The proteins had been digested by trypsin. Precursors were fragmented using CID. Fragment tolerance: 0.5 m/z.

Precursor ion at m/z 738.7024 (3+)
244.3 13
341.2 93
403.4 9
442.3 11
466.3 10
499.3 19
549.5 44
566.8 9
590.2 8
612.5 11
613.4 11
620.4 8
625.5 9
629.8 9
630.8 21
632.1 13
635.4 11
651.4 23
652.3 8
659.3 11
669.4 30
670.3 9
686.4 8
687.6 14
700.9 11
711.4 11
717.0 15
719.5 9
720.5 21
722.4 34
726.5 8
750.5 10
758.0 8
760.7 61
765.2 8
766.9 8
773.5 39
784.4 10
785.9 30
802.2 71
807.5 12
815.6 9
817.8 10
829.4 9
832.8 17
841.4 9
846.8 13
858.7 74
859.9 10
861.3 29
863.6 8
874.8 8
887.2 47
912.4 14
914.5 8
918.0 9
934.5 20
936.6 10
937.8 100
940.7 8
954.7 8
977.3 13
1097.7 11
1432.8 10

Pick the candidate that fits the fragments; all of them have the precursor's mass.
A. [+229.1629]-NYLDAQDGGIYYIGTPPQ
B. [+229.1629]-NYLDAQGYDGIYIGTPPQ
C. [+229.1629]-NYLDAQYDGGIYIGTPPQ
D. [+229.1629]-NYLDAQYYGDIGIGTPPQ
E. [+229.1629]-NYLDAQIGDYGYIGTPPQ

Option D, [+229.1629]-NYLDAQYYGDIGIGTPPQ. The number of matched b and y ions is 7 for A, 7 for B, 8 for C, 11 for D and 8 for E.

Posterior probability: 0.99
Annotated peaks: 244.3 y2, 341.2 y3, 442.3 y4, 499.3 y5, 549.5 b7++, 612.5 y6, 620.4 b3, 659.3 b9++, 669.4 y7, 670.3 y7 isotope, 717.0 b10++, 773.5 b11++, 802.2 b12++, 858.7 b13++, 887.2 b14++, 934.5 b6, 937.8 b15++, 954.7 y10, 1097.7 b7, 1432.8 b10